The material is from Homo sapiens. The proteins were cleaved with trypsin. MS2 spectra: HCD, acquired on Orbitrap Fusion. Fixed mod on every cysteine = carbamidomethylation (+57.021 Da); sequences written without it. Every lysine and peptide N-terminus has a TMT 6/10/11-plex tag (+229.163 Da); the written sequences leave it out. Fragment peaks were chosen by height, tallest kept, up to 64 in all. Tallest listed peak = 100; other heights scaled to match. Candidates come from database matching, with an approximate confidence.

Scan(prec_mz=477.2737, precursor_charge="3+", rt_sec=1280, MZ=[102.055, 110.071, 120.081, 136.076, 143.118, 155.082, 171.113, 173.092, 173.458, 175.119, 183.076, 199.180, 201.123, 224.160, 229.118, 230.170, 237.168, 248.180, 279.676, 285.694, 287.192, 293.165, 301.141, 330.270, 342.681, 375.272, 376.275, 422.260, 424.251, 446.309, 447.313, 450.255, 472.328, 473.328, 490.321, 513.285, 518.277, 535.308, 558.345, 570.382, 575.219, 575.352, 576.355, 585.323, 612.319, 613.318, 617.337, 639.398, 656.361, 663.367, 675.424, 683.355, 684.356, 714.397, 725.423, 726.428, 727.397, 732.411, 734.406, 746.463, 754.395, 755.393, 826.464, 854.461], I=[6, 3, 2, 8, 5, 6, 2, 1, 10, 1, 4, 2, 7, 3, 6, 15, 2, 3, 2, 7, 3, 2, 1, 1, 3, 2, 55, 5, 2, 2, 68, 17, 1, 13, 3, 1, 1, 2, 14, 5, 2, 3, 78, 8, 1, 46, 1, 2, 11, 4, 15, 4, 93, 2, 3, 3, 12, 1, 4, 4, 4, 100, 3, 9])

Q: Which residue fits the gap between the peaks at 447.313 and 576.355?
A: The step is 129.042; glutamate (E) has residue mass 129.043 and matches it.

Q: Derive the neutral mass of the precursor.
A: By the relation M = (m/z − 1.00728) × 3, M is 1428.799 Da.

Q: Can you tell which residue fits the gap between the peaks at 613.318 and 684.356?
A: Difference 71.038, in line with alanine (A) (residue mass 71.037).

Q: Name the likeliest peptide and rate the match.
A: GYYAAVEAK
Match confidence: almost certain
Other candidates: none

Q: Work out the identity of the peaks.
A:
* 102.055 = immonium E
* 136.076 = immonium Y
* 143.118 = internal AV-CO
* 171.113 = internal AV
* 201.123 = internal VE-CO
* 224.160 = y2++
* 229.118 = internal VE
* 230.170 = intact tag
* 279.676 = y3-H2O++
* 287.192 = b1
* 376.275 = y1
* 422.260 = a2
* 447.313 = y2
* 450.255 = b2
* 558.345 = y3-H2O
* 576.355 = y3
* 585.323 = a3
* 613.318 = b3
* 656.361 = a4
* 675.424 = y4
* 684.356 = b4
* 727.397 = a5
* 746.463 = y5
* 755.393 = b5
* 826.464 = a6
* 854.461 = b6